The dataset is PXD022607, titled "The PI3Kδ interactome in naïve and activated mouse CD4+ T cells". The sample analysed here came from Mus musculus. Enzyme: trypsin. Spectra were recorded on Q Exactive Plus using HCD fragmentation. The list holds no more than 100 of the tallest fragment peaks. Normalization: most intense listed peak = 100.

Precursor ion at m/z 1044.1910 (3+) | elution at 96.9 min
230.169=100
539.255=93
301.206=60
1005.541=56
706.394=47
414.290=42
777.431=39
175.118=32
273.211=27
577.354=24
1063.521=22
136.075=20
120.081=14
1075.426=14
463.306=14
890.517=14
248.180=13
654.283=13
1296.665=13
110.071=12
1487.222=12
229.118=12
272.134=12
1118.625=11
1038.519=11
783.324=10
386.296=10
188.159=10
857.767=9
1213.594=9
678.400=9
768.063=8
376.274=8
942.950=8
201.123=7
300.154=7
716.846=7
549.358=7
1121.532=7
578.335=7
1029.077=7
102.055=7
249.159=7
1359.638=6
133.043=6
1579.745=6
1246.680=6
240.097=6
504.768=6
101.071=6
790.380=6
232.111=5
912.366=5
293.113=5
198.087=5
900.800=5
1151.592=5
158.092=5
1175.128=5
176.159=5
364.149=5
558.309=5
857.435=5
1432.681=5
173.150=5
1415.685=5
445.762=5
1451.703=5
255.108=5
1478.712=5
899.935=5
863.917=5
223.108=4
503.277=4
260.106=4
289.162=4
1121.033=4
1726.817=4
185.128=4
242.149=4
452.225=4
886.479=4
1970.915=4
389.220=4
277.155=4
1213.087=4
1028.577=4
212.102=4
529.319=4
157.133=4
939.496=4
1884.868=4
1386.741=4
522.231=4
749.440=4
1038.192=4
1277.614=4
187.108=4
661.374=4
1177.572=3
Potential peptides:
#1 [+229.1629]-ALYEALDLQSAFFK[+229.1629]YEEDSYNR - near certain, 99%
Modifications: a TMT 6/10/11-plex tag on the N-terminus and a TMT 6/10/11-plex tag on K14 | Elemental formula: C138[13C]8H214N30[15N]2O44 | Mass error: -6.0 ppm | Cleavages seen: 20 of 21 | From protein: Farnesyl pyrophosphate synthase (Fdps, Q920E5) | Precursor neutral mass: 3129.551 Da
Marked peaks: 101.071 (imm Q), 102.055 (imm E), 120.081 (imm F), 136.075 (imm Y), 157.133 (int. AL-28), 158.092 (y1-17), 175.118 (y1), 185.128 (int. AL), 201.123 (int. LD-28), 229.118 (int. LD), 230.169 (cleaved tag), 242.149 (int. LQ), 249.159 (int. LY-28), 272.134 (y2-17), 273.211 (a1), 277.155 (int. LY), 289.162 (y2), 293.113 (int. YE), 300.154 (int. ALD), 301.206 (b1), 364.149 (int. YEA), 386.296 (a2), 414.290 (b2), 452.225 (y3), 522.231 (y4-17), 539.255 (y4), 549.358 (a3), 577.354 (b3), 654.283 (y5), 678.400 (a4), 706.394 (b4), 716.846 (y9^2), 749.440 (a5), 777.431 (b5), 783.324 (y6), 790.380 (y10^2), 863.917 (y11^2), 890.517 (b6), 912.366 (y7), 942.950 (y13^2), 1005.541 (b7), 1028.577 (b14^2), 1029.077 (b14^2 iso1), 1038.192 (p-18^3), 1038.519 (p-17^3), 1063.521 (y15^2), 1075.426 (y8), 1118.625 (b8), 1121.033 (y16^2), 1121.532 (y16^2 iso1), 1177.572 (y17^2), 1213.087 (y18^2), 1213.594 (y18^2 iso1), 1246.680 (b9), 1277.614 (y19^2), 1296.665 (b18^2), 1386.741 (b11-18), 1415.685 (y21^2), 1432.681 (y9), 1579.745 (y10), 1726.817 (y11)